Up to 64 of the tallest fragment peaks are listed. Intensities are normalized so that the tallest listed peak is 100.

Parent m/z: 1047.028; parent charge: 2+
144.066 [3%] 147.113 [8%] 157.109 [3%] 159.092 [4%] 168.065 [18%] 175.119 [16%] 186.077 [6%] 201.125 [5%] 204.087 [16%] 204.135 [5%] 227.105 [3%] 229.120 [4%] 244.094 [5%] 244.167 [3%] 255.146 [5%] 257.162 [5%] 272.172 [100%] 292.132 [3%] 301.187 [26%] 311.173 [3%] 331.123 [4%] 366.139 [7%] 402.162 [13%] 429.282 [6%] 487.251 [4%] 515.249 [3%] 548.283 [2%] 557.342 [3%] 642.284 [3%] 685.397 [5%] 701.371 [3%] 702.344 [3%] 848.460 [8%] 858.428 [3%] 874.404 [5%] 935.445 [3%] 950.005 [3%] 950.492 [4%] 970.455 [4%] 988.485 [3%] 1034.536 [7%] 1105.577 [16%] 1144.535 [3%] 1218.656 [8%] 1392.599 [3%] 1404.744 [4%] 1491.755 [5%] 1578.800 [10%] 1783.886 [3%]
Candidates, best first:
1. [Formyl]-ASQSISSWLAWYQQKPGK [0.60]
2. AS[Formyl]QSISSWLAWYQQKPGK [0.15]
3. ASQS[Formyl]ISSWLAWYQQKPGK [0.10]
Same sequence; the site is what is uncertain.
From protein: Immunoglobulin kappa variable 1-5 (IGKV1-5, P01602)
Neutral mass: 2092.041 Da
Explained peaks (best match):
301.187	y_3+
1105.577	y_9+
402.162	b_4+
1578.800	y_13+
848.460	y_7+
147.113	y_1+
1218.656	y_10+
1034.536	y_8+
429.282	y_4+
685.397	y_6+
204.135	y_2+
1491.755	y_12+
487.251	a_5+
1404.744	y_11+
159.092	immonium W
970.455	b_9-H2O+
988.485	b_9+
515.249	b_5+
557.342	y_5+
548.283	internal YQQK

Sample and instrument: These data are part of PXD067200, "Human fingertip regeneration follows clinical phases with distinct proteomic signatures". Sampled organism(s): Homo sapiens. Sample details: material: wound fluid; clinical group: fingertip amputation wound; treatment: silicone finger cap. Proteolysis: trypsin. The mass spectrometer was Q Exactive HF.